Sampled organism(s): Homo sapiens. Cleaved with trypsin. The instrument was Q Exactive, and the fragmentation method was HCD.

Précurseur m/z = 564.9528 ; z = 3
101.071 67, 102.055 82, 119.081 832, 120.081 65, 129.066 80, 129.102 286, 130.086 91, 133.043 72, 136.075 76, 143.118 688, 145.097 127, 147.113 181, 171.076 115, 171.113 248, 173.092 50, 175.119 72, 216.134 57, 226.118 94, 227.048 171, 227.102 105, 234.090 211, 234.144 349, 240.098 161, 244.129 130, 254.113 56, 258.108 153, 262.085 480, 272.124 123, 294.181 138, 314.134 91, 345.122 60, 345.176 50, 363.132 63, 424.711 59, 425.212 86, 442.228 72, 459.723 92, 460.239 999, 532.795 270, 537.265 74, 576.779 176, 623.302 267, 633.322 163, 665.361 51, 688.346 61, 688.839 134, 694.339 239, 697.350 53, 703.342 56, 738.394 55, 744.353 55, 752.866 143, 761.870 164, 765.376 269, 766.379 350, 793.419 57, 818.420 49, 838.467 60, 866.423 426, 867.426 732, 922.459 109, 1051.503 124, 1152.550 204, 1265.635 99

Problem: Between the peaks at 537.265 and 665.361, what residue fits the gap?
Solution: Observed 128.096, residue mass 128.095, matched to lysine (K).

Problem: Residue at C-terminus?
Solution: Lysine, written K.

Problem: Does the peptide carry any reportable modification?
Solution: Nope.

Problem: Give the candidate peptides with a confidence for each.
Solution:
* AVEQLTEEQKNEFK (prob. 0.99)

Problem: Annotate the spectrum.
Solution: 101.071 = immonium Q, 102.055 = immonium E, 120.081 = immonium F, 129.102 = y1-H2O+, 130.086 = y1-NH3+, 143.118 = a2+, 147.113 = y1+, 171.113 = b2+, 294.181 = y2+, 537.265 = y4+, 576.779 = y9++, 633.322 = y10++, 665.361 = y5+, 688.346 = y11-H2O++, 688.839 = y11-NH3++, 697.350 = y11++, 752.866 = y12-H2O++, 761.870 = y12++, 793.419 = y6+, 922.459 = y7+, 1051.503 = y8+, 1152.550 = y9+, 1265.635 = y10+